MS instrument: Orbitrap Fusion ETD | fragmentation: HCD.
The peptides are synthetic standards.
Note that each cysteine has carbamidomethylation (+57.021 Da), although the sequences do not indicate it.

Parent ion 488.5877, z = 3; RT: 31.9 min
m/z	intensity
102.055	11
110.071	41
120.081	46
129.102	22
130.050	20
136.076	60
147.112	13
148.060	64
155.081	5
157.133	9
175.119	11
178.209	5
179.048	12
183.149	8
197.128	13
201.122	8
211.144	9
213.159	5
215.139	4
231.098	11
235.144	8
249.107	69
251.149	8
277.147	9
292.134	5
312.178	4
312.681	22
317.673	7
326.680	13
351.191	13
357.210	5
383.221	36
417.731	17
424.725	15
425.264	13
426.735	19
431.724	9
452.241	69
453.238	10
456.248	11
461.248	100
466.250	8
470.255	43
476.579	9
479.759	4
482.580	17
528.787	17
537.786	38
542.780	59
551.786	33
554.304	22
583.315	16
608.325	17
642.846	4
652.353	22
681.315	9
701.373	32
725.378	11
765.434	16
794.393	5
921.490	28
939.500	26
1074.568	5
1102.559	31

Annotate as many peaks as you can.
148.060: y_1 +E; 249.107: y_2 +T; 466.250: b_4; 277.147: b_5++ +S; 652.353: b_6 +V; 326.680: b_6++; 765.434: b_7 +L; 383.221: b_7++; 426.735: b_8++ +S; 939.500: b_9 +S; 470.255: b_9++; 1102.559: b_10 +Y; 551.786: b_10++; 608.325: b_11++ +L; 130.050: y_1-H2O; 231.098: y_2-H2O; 681.315: y_6-H2O; 794.393: y_7-H2O; 155.081: b_2-H2O; 317.673: b_6-H2O++; 417.731: b_8-H2O++; 921.490: b_9-H2O; 461.248: b_9-H2O++; 542.780: b_10-H2O++; 1074.568: a_10; 482.580: precursor-H2O+++; 197.128: int(LT-H2O); 201.122: int(LS); 213.159: int(VL); 215.139: int(LT); 452.241: int(ARHS); 102.055: Imm-E; 110.071: Imm-H; 136.076: Imm-Y; 453.238: int(ARHS) isotope

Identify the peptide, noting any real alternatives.
1. TARHSVLSSYLTE (99%)

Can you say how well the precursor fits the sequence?
From the calculated m/z, 488.5878, an error of -0.2 ppm follows.

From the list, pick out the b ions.
b4, b5, b6, b7, b8, b9, b10 and b11.

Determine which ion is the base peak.
m/z 461.248 is labelled b_9-H2O++, which refers to the first 9 residues (TARHSVLSS), charge 2+ after loss of water.